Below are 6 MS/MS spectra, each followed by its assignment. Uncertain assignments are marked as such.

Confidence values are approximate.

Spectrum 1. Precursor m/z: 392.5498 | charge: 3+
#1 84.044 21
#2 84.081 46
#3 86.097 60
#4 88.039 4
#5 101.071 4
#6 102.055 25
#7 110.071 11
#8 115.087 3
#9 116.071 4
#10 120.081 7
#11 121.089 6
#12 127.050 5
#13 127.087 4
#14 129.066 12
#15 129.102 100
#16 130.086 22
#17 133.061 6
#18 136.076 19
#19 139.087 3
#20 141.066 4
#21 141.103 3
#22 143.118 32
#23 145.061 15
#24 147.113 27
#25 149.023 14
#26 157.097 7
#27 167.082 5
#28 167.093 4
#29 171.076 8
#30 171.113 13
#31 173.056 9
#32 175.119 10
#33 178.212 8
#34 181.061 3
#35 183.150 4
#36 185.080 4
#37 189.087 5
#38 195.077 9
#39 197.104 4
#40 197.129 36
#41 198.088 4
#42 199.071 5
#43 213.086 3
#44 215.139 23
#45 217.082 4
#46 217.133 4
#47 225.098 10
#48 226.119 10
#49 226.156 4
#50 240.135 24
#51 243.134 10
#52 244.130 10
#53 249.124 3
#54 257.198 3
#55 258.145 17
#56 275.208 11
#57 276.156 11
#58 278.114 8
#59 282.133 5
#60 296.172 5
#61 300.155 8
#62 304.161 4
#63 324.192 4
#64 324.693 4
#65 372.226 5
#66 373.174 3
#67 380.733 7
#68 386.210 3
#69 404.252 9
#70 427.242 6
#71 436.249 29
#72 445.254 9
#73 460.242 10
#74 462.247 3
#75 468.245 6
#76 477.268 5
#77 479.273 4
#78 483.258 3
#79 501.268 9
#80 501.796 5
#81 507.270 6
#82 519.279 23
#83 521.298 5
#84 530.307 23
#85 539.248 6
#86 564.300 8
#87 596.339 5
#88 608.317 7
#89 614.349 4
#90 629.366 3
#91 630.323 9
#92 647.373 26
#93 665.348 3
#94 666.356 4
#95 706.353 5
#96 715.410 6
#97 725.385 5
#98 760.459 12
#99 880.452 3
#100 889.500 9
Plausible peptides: no confident match

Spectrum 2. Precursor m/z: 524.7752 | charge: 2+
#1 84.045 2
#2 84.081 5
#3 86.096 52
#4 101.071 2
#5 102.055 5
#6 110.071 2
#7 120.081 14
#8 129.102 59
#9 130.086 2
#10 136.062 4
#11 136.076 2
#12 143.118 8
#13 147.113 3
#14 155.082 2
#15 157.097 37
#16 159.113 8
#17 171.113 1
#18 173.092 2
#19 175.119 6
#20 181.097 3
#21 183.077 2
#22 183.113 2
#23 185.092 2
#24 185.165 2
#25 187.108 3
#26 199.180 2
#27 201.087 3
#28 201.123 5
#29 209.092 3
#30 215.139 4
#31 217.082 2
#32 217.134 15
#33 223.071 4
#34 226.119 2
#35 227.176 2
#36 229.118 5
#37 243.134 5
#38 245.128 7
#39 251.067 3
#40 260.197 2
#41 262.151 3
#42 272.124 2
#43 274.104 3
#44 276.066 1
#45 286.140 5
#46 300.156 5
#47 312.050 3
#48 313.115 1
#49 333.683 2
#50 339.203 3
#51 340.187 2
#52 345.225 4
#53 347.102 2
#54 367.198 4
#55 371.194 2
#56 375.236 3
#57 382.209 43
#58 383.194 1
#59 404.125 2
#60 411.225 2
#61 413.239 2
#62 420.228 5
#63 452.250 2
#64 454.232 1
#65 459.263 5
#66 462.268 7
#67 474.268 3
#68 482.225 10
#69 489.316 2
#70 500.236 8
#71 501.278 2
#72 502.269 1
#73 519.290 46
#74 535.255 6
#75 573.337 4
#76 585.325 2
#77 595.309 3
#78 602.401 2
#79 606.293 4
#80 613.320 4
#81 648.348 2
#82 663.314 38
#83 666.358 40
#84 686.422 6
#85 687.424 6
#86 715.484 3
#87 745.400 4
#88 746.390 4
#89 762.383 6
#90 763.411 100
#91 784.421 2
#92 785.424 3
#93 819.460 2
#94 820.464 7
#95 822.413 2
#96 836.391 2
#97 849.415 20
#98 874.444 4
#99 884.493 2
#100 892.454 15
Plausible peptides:
#1 (ac)-IEPFGSLSR as its M+1 isotope [good, 90%]
Peak annotations: 175.119 -> y1, 262.151 -> y2, 375.236 -> y3, 462.268 -> y4, 519.290 -> y5, 666.358 -> y6, 333.683 -> y6++, 763.411 -> y7, 892.454 -> y8, 501.278 -> y5-H2O, 648.348 -> y6-H2O, 745.400 -> y7-H2O, 746.390 -> y7-NH3, 874.444 -> y8-H2O, 183.113 -> int(SL-H2O), 201.123 -> int(SL), 217.134 -> int(PF-CO), 245.128 -> int(PF), 502.269 -> int(PFGSL), 84.045 -> Imm-E-H2O, 86.096 -> Imm-L/I, 102.055 -> Imm-E, 120.081 -> Imm-F

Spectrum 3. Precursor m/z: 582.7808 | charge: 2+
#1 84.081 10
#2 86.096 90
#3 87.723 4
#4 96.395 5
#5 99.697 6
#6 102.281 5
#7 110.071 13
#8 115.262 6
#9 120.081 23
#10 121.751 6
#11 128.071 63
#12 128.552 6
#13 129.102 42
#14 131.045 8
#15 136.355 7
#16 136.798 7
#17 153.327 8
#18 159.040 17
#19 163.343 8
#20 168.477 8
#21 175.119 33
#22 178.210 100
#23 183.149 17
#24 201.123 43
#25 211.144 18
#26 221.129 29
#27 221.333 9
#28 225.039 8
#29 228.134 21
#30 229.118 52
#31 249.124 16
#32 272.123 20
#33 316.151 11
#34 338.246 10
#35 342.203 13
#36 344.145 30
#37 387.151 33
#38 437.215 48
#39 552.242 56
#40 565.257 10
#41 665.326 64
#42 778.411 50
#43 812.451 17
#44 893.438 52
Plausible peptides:
#1 (ac)-DLDLLDFDR as its M+1 isotope [good, 90%]
Peak annotations: 175.119 -> y1, 437.215 -> y3, 552.242 -> y4, 665.326 -> y5, 778.411 -> y6, 893.438 -> y7, 342.203 -> int(LDL), 86.096 -> Imm-L/I, 120.081 -> Imm-F

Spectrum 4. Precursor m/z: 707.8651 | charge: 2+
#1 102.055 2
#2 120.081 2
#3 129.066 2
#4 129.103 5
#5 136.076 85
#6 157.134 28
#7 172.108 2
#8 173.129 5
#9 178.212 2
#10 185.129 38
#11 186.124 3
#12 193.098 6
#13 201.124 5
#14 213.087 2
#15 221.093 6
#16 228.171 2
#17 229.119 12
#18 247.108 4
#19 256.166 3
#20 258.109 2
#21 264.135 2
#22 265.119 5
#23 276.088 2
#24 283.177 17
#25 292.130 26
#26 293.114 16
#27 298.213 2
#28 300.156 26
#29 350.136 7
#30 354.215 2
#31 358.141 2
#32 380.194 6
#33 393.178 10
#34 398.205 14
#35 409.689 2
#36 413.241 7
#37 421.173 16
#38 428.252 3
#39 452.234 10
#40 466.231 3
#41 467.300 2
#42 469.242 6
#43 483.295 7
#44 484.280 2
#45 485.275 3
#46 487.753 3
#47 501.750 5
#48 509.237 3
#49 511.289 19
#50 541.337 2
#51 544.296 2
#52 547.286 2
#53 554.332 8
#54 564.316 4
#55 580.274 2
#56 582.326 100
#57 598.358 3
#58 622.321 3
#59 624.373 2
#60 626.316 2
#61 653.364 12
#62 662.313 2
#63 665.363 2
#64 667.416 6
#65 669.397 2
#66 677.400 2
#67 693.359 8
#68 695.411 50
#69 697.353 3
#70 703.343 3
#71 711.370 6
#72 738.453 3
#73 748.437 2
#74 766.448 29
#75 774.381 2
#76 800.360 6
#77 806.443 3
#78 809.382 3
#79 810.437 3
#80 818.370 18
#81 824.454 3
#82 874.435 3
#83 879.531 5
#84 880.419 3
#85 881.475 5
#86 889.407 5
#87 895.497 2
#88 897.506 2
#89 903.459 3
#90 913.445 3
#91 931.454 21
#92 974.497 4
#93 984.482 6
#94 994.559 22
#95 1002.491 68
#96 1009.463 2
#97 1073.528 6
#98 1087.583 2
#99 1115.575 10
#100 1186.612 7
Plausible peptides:
#1 (ac)-KEILAGITT(ph)FLS [tentative, 45%]
#2 (ac)-KEILAGIT(ph)TFLS [tentative, 45%]
Peak annotations, taking the likeliest candidate: 818.370 -> y7, 889.407 -> y8, 1002.491 -> y9, 1115.575 -> y10, 300.156 -> b2, 413.241 -> b3, 201.124 -> y2-H2O, 800.360 -> y7-H2O, 984.482 -> y9-H2O, 102.055 -> Imm-E, 120.081 -> Imm-F

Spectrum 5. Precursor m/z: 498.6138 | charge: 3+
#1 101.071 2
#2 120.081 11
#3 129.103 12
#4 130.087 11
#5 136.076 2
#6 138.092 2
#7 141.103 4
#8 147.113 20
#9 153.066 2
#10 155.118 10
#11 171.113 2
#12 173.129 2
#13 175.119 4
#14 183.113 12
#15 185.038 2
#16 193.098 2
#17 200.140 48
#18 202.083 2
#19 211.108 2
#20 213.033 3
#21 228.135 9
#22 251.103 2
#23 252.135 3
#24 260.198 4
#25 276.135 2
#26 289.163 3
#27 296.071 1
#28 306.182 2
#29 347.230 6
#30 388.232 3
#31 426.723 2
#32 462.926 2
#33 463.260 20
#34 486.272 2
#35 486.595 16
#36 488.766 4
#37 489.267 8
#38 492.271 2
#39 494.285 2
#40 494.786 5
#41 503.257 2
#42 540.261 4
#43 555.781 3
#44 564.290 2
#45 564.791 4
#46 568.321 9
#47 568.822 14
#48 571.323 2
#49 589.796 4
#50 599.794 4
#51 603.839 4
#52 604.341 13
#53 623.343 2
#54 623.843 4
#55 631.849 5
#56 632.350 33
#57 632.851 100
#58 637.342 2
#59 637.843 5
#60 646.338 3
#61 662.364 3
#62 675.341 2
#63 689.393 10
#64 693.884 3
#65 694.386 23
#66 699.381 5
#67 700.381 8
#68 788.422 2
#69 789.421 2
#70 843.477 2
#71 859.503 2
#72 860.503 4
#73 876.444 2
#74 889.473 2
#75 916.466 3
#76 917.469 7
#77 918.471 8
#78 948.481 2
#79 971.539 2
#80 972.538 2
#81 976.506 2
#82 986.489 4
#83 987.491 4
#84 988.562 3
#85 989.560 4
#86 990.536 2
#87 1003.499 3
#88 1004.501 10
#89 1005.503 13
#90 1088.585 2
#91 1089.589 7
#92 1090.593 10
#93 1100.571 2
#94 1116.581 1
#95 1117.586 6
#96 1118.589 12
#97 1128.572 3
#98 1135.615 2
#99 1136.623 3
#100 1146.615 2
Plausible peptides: no confident match

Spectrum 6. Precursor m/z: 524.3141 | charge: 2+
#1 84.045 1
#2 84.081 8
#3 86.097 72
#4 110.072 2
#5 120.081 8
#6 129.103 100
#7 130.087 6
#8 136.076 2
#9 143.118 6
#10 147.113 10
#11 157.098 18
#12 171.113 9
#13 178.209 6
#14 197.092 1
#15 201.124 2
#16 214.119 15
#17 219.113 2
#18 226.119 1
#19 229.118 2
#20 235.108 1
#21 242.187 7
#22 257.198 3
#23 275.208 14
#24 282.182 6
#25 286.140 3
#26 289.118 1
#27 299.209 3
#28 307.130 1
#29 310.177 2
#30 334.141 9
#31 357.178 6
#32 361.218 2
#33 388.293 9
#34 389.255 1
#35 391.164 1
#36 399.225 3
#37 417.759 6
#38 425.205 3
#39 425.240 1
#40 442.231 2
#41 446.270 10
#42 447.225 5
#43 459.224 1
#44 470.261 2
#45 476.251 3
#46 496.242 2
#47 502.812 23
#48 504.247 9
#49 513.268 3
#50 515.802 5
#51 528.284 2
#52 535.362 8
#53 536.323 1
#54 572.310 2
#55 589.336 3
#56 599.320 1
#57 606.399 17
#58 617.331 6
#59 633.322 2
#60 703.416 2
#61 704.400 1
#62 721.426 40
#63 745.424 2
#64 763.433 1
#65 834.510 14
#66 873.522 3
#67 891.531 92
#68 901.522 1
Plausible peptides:
#1 (ac)-IGLDAFLKK as its M+1 isotope [good, 90%]
Peak annotations: 147.113 -> y1, 275.208 -> y2, 388.293 -> y3, 535.362 -> y4, 606.399 -> y5, 721.426 -> y6, 361.218 -> y6++, 834.510 -> y7, 417.759 -> y7++, 891.531 -> y8, 446.270 -> y8++, 129.103 -> y1-H2O, 130.087 -> y1-NH3, 257.198 -> y2-H2O, 703.416 -> y6-H2O, 704.400 -> y6-NH3, 873.522 -> y8-H2O, 143.118 -> int(GL-CO), 171.113 -> int(GL), 201.124 -> int(LD-CO), 219.113 -> int(AF), 229.118 -> int(LD), 242.187 -> int(LK), 286.140 -> int(GLD), 334.141 -> int(DAF), 357.178 -> int(GLDA), 389.255 -> int(FLK), 447.225 -> int(LDAF), 84.081 -> Imm-K-NH3, 86.097 -> Imm-L/I, 120.081 -> Imm-F

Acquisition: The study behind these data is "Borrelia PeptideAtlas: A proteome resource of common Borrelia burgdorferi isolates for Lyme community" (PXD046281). The material is from Borreliella burgdorferi. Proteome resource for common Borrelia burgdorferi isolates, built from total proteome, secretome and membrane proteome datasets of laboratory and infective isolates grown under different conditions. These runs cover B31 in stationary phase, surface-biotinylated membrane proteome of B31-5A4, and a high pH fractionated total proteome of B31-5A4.